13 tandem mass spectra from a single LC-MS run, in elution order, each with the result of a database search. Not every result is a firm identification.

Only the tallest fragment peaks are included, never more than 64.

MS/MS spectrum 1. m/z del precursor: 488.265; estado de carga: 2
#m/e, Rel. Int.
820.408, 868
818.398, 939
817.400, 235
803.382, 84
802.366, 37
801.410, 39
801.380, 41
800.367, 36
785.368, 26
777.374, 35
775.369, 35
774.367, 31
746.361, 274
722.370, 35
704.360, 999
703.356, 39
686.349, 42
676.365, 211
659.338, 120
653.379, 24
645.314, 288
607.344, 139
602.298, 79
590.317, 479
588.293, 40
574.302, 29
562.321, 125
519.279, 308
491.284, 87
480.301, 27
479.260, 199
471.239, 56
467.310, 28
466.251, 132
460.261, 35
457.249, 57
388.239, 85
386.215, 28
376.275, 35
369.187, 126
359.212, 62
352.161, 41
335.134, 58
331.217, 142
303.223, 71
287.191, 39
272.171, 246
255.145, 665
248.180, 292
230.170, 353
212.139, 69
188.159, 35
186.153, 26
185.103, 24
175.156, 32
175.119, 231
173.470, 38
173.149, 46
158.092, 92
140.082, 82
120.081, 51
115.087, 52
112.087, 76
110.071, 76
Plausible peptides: {"(tmt)-TGMANPR": "99%"}
PTMs: a TMT 6/10/11-plex tag on the N-terminus
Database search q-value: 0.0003
Protein: Putative FAD binding protein (CTHT_0046740, G0S9Q6)
Protein's organism: Chaetomium thermophilum
Measured neutral mass: 974.515 Da
What each peak is:
mz,ion
704.360,b(5)
255.145,y(2)-NH3
590.317,b(4)
230.170,whole tag
519.279,b(3)
645.314,y(6)
272.171,y(2)
175.119,y(1)
676.365,a(5)
479.260,p-H2O++
331.217,b(1)
369.187,y(3)-NH3
562.321,a(4)
158.092,y(1)-NH3
491.284,a(3)
388.239,b(2)
112.087,imm(R-NH3)
303.223,a(1)
457.249,y(4)
686.349,b(5)-H2O
588.293,y(5)
801.410,b(6)
386.215,y(3)

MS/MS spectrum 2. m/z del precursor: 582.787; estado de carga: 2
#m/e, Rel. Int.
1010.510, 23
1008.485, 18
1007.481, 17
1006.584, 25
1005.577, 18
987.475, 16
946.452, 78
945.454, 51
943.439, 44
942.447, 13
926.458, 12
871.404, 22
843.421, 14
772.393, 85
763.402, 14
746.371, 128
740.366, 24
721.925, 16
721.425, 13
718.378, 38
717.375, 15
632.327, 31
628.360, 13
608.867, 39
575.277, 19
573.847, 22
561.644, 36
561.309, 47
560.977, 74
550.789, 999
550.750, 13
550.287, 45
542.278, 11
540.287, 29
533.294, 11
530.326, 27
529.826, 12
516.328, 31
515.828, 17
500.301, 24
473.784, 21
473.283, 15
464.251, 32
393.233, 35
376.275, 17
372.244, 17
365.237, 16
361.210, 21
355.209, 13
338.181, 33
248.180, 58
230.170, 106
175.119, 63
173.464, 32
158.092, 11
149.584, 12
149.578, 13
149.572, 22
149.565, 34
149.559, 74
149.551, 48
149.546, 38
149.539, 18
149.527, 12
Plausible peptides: {"(tmt)-MAEANPM(ox)R": "90%"}
PTMs: a TMT 6/10/11-plex tag on the N-terminus and oxidation on M7
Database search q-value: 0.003
Protein: Reductase-like protein (CTHT_0068090, G0SGZ3)
Protein's organism: Chaetomium thermophilum
Measured neutral mass: 1163.559 Da
What each peak is:
mz,ion
550.789,p-CH4SO++
746.371,b(5)
230.170,whole tag
175.119,y(1)
718.378,a(5)
632.327,b(4)
540.287,y(5)-CH4SO
740.366,y(7)-CH4SO
361.210,b(1)
843.421,b(6)
355.209,y(3)-CH4SO
926.458,b(7)-CH4SO
158.092,y(1)-NH3
533.294,a(3)

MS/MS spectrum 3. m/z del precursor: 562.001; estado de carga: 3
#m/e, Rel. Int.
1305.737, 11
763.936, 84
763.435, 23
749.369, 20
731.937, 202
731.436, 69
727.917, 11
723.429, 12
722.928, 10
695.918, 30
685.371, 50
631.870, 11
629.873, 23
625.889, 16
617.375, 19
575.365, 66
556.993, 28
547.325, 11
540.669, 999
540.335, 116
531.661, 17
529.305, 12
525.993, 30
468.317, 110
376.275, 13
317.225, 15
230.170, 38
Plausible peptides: {"(tmt)-GM(ox)TVDTTK(tmt)K(tmt)": "90%"}
PTMs: a TMT 6/10/11-plex tag on the N-terminus, oxidation on M2, a TMT 6/10/11-plex tag on K8 and a TMT 6/10/11-plex tag on K9
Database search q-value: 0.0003
Protein: Glucanase (CTHT_0031000, G0S477)
Protein's organism: Chaetomium thermophilum
Measured neutral mass: 1682.981 Da
What each peak is:
mz,ion
540.669,p-CH4SO+++
468.317,y(4)++
575.365,y(6)++
685.371,b(5)-CH4SO
230.170,whole tag
749.369,b(5)
617.375,y(7)-NH3++
625.889,y(7)++
376.275,y(1)

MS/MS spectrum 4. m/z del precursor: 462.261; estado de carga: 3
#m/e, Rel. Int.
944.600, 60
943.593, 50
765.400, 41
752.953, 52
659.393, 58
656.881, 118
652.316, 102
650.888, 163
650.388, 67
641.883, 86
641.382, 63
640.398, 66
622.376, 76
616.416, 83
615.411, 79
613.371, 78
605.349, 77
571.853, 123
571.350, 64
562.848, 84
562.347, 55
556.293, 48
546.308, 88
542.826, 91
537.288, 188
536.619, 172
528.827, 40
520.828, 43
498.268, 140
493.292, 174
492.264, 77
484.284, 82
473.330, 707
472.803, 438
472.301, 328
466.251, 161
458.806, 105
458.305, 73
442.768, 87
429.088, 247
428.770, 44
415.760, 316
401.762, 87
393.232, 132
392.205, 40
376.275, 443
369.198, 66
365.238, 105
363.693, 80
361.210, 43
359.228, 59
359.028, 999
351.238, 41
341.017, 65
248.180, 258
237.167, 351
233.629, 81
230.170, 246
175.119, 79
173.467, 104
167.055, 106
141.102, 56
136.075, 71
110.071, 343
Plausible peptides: {"(tmt)-MHLDGEPK(tmt)": "99%"}
PTMs: a TMT 6/10/11-plex tag on the N-terminus and a TMT 6/10/11-plex tag on K8
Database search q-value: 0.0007
Protein: NADPH--cytochrome P450 reductase (cprA, G0S5R5)
Protein's organism: Chaetomium thermophilum
Measured neutral mass: 1383.761 Da
What each peak is:
mz,ion
473.330,y(2)
376.275,y(1)
237.167,y(2)++
110.071,imm(H)
230.170,whole tag
498.268,b(2)
363.693,b(4)++
641.382,y(4)-H2O
659.393,y(4)
361.210,b(1)
392.205,b(5)++

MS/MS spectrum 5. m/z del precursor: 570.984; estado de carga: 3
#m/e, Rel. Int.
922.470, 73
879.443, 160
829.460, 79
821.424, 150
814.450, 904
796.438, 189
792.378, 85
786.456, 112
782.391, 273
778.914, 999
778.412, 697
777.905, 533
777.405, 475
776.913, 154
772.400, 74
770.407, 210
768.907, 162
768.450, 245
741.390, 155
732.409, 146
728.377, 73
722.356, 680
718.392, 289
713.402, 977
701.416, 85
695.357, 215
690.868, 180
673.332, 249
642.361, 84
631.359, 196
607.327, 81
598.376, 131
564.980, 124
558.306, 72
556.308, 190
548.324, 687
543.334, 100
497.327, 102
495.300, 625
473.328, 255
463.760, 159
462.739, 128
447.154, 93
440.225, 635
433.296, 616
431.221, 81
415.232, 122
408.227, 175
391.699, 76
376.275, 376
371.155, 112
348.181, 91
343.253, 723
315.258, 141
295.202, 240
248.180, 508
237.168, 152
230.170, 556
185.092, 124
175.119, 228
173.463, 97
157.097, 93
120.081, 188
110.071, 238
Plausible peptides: {"(tmt)-TFEDVTAEGK(tmt)R": "99%"}
PTMs: a TMT 6/10/11-plex tag on the N-terminus and a TMT 6/10/11-plex tag on K10
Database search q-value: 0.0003
Protein: Vacuolar protein sorting/targeting protein 10 (CTHT_0009300, G0S0A2)
Protein's organism: Chaetomium thermophilum
Measured neutral mass: 1709.930 Da
What each peak is:
mz,ion
722.356,b(4)
495.300,y(7)++
230.170,whole tag
295.202,y(3)++
175.119,y(1)
120.081,imm(F)
690.868,y(10)++
821.424,b(5)
564.980,p-H2O+++
701.416,y(4)-NH3
607.327,b(3)
922.470,b(6)

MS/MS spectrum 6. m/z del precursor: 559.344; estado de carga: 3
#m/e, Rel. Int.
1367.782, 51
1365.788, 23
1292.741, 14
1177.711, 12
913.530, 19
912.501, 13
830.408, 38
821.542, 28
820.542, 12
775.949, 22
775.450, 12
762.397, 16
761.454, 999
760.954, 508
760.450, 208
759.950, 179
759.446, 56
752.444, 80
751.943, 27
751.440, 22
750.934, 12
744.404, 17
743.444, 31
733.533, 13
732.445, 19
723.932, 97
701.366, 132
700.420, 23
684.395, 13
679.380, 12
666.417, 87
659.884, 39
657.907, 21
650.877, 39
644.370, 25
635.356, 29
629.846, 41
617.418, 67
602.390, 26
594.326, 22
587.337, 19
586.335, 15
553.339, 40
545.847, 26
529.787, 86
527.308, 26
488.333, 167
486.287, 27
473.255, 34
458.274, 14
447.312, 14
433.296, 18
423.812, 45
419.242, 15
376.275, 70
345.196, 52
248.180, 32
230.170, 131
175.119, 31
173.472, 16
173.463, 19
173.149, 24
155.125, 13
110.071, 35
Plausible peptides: {"(tmt)-EARDELK(tmt)K(tmt)": "90%"}
PTMs: a TMT 6/10/11-plex tag on the N-terminus, a TMT 6/10/11-plex tag on K7 and a TMT 6/10/11-plex tag on K8
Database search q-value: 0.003
Protein: rRNA methyltransferase 2, mitochondrial (CTHT_0045220, G0S9B4)
Protein's organism: Chaetomium thermophilum
Measured neutral mass: 1675.010 Da
What each peak is:
mz,ion
488.333,y(4)++
230.170,whole tag
376.275,y(1)
423.812,y(3)++
553.339,p-H2O+++
650.877,b(7)++
545.847,y(5)++
733.533,y(2)

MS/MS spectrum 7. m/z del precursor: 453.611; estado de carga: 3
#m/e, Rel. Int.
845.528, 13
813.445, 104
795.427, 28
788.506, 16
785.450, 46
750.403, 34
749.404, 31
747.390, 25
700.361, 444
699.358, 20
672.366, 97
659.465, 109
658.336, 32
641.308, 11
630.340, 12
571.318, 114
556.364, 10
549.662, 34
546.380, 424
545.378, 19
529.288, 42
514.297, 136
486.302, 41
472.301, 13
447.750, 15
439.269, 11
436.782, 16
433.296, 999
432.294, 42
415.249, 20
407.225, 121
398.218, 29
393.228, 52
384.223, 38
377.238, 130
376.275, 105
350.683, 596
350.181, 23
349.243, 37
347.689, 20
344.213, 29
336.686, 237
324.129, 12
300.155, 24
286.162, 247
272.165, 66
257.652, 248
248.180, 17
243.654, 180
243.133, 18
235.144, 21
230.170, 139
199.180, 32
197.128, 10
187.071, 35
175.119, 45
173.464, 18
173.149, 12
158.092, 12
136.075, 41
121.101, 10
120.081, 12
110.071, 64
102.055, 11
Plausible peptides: {"(tmt)-FHGELIGK(tmt)": "99%"}
PTMs: a TMT 6/10/11-plex tag on the N-terminus and a TMT 6/10/11-plex tag on K8
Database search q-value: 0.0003
Protein: Putative SCP160 protein (CTHT_0044100, G0S906)
Protein's organism: Chaetomium thermophilum
Measured neutral mass: 1357.811 Da
What each peak is:
mz,ion
433.296,y(2)
350.683,b(4)++
700.361,b(4)
546.380,y(3)
257.652,b(2)++
286.162,b(3)++
230.170,whole tag
514.297,b(2)
377.238,b(1)
407.225,b(5)++
571.318,b(3)
659.465,y(4)
376.275,y(1)
813.445,b(5)
672.366,a(4)
110.071,imm(H)
785.450,a(5)
486.302,a(2)
349.243,a(1)
187.071,int. GE
398.218,b(5)-H2O++
795.427,b(5)-H2O
300.155,int. GEL
243.133,int. EL
788.506,y(5)
845.528,y(6)
324.129,int. HGE
120.081,imm(F)
102.055,imm(E)

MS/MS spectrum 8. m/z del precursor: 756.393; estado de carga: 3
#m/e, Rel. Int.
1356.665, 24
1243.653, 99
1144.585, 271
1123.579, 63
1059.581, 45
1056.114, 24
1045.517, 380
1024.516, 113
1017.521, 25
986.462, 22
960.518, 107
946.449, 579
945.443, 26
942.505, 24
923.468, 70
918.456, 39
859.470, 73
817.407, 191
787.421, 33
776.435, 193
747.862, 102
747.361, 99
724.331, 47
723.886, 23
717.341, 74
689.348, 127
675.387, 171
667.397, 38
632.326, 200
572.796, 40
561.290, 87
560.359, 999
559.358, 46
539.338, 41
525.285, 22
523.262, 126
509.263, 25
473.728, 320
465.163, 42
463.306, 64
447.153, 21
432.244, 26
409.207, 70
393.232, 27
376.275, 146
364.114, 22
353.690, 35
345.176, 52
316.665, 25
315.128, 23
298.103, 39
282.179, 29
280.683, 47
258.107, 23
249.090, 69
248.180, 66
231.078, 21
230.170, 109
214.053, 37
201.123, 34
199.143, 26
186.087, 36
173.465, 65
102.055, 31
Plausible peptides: {"(tmt)-AMEAGQEVVVTM(ox)TDPSK(tmt)": "99%"}
PTMs: a TMT 6/10/11-plex tag on the N-terminus, oxidation on M12 and a TMT 6/10/11-plex tag on K17
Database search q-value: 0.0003
Protein: Serine-type endopeptidase-like protein (CTHT_0039850, G0S8P3)
Protein's organism: Chaetomium thermophilum
Measured neutral mass: 2266.157 Da
What each peak is:
mz,ion
560.359,y(3)
946.449,b(7)
1045.517,b(8)
1144.585,b(9)
632.326,b(4)
776.435,y(5)
817.407,b(6)
675.387,y(4)
376.275,y(1)
689.348,b(5)
1024.516,y(7)
230.170,whole tag
960.518,y(7)-CH4SO
1243.653,b(10)
561.290,b(3)
859.470,y(6)-CH4SO
923.468,y(6)
249.090,int. TM(ox)
463.306,y(2)
1123.579,y(8)
280.683,y(3)++
1059.581,y(8)-CH4SO
465.163,int. TM(ox)TD
918.456,a(7)
186.087,int. GQ
201.123,int. VT
102.055,imm(E)
432.244,b(2)
199.143,int. VV
1017.521,a(8)
258.107,int. QE
315.128,int. GQE
364.114,int. M(ox)TD
231.078,int. TM(ox)-H2O

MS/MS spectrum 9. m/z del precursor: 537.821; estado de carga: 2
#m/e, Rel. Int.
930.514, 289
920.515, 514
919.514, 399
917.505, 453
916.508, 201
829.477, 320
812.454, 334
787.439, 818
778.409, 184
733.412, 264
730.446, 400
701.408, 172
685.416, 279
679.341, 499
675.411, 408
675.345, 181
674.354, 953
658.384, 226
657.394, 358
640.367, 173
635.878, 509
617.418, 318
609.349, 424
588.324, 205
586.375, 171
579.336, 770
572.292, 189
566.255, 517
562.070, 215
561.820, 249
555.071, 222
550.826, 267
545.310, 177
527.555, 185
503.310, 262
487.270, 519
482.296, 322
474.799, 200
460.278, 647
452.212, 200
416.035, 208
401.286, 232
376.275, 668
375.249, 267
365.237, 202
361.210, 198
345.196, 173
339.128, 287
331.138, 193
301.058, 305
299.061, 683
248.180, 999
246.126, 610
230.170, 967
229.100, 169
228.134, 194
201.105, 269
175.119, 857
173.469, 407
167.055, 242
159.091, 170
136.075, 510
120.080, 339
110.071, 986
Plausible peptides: {"(tmt)-SLDEILR": "35%", "(tmt)-SDIEIIR": "15%", "(tmt)-TVEDILR": "10%"}
More than one peptide fits the precursor and some of the fragments.
Measured neutral mass: 1073.627 Da
What each peak is under the best match:
mz,ion
230.170,whole tag
674.354,b(4)
175.119,y(1)
787.439,b(5)
401.286,y(3)
545.310,b(3)

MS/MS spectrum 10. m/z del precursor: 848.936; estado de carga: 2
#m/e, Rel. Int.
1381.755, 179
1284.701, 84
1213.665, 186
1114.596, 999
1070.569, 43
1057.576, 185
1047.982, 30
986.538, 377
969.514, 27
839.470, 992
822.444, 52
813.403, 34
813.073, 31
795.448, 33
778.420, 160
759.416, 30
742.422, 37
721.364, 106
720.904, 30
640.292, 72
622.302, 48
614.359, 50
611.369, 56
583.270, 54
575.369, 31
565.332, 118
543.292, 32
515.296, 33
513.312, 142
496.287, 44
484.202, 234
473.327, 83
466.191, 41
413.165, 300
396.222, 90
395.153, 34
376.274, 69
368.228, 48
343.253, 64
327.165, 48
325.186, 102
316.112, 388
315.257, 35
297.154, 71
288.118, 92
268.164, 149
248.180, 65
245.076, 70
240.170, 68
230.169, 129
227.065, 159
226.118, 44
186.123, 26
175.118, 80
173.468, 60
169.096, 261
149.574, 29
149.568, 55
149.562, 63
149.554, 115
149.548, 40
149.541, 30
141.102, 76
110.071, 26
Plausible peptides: {"(ac)-SDAPAVGAFPQTPVAAR": "99%"}
PTMs: acetylation on the N-terminus
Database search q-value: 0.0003
Protein: Nucleoporin POM152 (POM152, G0SB44)
Protein's organism: Chaetomium thermophilum
Measured neutral mass: 1695.857 Da
What each peak is:
mz,ion
1114.596,y(11)
839.470,y(8)
316.112,b(3)
986.538,y(9)
413.165,b(4)
169.096,int. AP
484.202,b(5)
1213.665,y(12)
1057.576,y(10)
1381.755,y(14)
227.065,b(2)-H2O
268.164,int. PAV
513.312,y(5)
325.186,int. PAVG
288.118,a(3)
396.222,int. PAVGA
1284.701,y(13)
175.118,y(1)
141.102,int. AP-CO
640.292,b(7)
245.076,b(2)
583.270,b(6)
822.444,y(8)-NH3
614.359,y(6)
327.165,int. PQT
226.118,int. PQ
496.287,y(5)-NH3
466.191,b(5)-H2O
742.422,y(7)
395.153,b(4)-H2O
543.292,int. PAVGAF
969.514,y(9)-NH3

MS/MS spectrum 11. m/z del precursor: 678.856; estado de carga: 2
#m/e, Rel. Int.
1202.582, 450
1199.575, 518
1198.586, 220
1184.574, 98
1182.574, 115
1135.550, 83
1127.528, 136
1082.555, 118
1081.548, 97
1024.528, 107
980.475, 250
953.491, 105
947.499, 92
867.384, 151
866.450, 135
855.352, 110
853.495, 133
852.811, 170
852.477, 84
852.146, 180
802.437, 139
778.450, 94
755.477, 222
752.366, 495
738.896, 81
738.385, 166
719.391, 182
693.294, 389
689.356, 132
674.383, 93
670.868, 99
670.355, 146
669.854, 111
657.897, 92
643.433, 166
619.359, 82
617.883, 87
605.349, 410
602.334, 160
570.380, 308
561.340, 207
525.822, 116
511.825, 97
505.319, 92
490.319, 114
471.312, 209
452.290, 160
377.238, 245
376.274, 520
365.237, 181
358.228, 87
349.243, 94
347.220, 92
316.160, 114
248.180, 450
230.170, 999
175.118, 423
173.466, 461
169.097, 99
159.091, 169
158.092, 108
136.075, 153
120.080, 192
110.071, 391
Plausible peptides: {"(tmt)-FIDNFSAGTR": "99%"}
PTMs: a TMT 6/10/11-plex tag on the N-terminus
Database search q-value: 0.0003
Protein: Phosphopantothenate-cysteine ligase-like protein (CTHT_0012610, G0S176)
Protein's organism: Chaetomium thermophilum
Measured neutral mass: 1355.697 Da
What each peak is:
mz,ion
230.170,whole tag
752.366,y(7)
175.118,y(1)
605.349,b(3)
980.475,y(9)
377.238,b(1)
120.080,imm(F)
719.391,b(4)
670.355,p-H2O++ isotope
866.450,b(5)
1082.555,b(8) isotope
316.160,y(3)-NH3
490.319,b(2)
669.854,p-H2O++
158.092,y(1)-NH3
1024.528,b(7)
953.491,b(6)
1081.548,b(8)
349.243,a(1)

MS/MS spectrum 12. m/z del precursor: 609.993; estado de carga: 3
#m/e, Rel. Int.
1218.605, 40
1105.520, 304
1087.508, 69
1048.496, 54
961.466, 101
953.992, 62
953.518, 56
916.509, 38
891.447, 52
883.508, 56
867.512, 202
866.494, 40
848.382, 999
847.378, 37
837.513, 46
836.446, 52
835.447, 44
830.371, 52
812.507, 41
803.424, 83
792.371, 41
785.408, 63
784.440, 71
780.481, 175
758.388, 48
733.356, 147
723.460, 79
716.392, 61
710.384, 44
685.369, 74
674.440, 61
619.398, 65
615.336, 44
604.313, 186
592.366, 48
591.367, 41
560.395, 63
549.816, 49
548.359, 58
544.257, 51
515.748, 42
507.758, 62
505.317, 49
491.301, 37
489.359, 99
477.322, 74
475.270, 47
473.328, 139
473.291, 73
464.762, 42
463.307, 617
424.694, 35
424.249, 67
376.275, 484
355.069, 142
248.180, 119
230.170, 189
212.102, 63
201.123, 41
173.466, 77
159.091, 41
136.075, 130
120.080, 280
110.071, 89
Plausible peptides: {"(tmt)-GTSEEDISGLFSK(tmt)": "99%"}
PTMs: a TMT 6/10/11-plex tag on the N-terminus and a TMT 6/10/11-plex tag on K13
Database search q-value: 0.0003
Protein: U4/U6 snRNA-associated-splicing factor PRP24 (CTHT_0047040, G0S9S9)
Protein's organism: Chaetomium thermophilum
Measured neutral mass: 1826.957 Da
What each peak is:
mz,ion
848.382,b(6)
463.307,y(2)
376.275,y(1)
1105.520,b(9)
120.080,imm(F)
867.512,y(6)
230.170,whole tag
604.313,b(4)
780.481,y(5)
733.356,b(5)
961.466,b(7)
723.460,y(4)
1087.508,b(9)-H2O
1048.496,b(8)
830.371,b(6)-H2O
592.366,y(3)-H2O
475.270,b(3)
201.123,int. IS
1218.605,b(10)

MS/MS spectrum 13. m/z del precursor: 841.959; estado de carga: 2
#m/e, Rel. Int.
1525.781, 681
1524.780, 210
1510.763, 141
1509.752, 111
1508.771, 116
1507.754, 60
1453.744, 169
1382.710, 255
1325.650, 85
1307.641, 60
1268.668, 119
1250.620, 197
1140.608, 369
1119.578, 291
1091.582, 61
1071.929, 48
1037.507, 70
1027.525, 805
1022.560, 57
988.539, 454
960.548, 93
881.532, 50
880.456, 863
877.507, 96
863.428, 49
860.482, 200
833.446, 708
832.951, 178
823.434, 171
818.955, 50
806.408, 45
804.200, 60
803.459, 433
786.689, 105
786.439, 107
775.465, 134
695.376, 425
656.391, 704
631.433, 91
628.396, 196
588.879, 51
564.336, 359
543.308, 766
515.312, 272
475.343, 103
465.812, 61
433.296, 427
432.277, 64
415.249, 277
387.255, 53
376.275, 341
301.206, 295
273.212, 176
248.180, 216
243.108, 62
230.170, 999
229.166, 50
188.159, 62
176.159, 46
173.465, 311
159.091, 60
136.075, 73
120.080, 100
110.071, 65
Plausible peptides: {"(tmt)-ANQLFGQMMGK(tmt)": "99%"}
PTMs: a TMT 6/10/11-plex tag on the N-terminus and a TMT 6/10/11-plex tag on K11
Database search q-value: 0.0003
Protein: Altered inheritance of mitochondria protein 41 (AIM41, G0S860)
Protein's organism: Chaetomium thermophilum
Measured neutral mass: 1681.903 Da
What each peak is:
mz,ion
230.170,whole tag
880.456,y(6)
1027.525,y(7)
543.308,b(3)
833.446,p-NH3++
656.391,b(4)
988.539,b(7)
803.459,b(5)
433.296,y(2)
695.376,y(4)
1140.608,y(8)
564.336,y(3)
376.275,y(1)
301.206,b(1)
1119.578,b(8)
415.249,b(2)
515.312,a(3)
1382.710,y(10)
860.482,b(6)
1250.620,b(9)
628.396,a(4)
832.951,p-H2O++
273.212,a(1)
823.434,y(5)
775.465,a(5)
1268.668,y(9)
786.439,b(5)-NH3
120.080,imm(F)
960.548,a(7)
243.108,int. NQ
1091.582,a(8)
1307.641,b(10)
387.255,a(2)
863.428,y(6)-NH3
806.408,y(5)-NH3

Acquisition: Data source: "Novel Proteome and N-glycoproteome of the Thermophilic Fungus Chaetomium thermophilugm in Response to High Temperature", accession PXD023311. The sample was obtained from Thermochaetoides thermophila. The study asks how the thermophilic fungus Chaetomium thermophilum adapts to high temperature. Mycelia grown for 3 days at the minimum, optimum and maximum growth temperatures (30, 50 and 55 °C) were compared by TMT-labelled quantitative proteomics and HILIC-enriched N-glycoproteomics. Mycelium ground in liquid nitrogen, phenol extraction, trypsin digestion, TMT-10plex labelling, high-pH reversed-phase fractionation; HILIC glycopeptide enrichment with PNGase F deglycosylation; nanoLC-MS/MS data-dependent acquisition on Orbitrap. Recorded for this sample: strain: CGMCC 3.17990; material: mycelium; medium: CCM medium; time: 3 days growth; temperature: 30, 50 and 55 °C mixed in one TMT set; fraction: 13. The peptides come from proteins digested with trypsin. The peptide ions were fragmented by HCD; the mass spectrometer was Q Exactive Plus.